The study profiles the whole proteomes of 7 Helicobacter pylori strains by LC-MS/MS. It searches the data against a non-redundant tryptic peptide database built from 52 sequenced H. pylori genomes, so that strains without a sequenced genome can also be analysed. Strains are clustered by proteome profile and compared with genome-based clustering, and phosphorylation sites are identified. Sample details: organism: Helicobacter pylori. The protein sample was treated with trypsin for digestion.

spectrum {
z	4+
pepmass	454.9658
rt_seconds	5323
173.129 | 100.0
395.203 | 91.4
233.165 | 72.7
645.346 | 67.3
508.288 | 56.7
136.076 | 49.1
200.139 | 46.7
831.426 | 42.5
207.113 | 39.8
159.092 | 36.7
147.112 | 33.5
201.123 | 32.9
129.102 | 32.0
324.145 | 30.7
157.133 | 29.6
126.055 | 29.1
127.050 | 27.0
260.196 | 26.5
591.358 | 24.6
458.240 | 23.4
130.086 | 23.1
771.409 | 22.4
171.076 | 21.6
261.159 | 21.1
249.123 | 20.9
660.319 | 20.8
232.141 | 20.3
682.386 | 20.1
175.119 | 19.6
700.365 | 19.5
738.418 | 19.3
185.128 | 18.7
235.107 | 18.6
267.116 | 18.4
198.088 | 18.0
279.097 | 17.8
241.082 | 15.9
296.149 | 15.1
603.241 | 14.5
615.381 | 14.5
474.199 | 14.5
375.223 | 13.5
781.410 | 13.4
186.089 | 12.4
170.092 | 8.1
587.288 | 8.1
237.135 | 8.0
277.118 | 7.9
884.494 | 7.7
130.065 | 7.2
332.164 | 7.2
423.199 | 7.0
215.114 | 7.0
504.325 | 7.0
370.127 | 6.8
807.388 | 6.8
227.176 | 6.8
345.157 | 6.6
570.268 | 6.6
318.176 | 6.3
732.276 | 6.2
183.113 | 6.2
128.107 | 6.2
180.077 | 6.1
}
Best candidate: QSFEEEVHWHIYGR [90%]
Modifications: none | Elemental formula: C83H113N23O24 | Error: +0.7 ppm | Matched intensity: 30% | Backbone bonds with an ion: 6 of 13 | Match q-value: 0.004 | Measured neutral mass: 1815.834 Da | Order not shown by the fragments: Q1-H8
Labelled peaks: y(1) = 175.119; y(2) = 232.141; y(3) = 395.203; y(4) = 508.288; y(5) = 645.346; y(6) = 831.426; y(2)-NH3 = 215.114; b(2)-H2O = 198.088; b(3)-H2O = 345.157; b(4)-H2O = 474.199; b(5)-H2O = 603.241; Y immonium = 136.076; W immonium = 159.092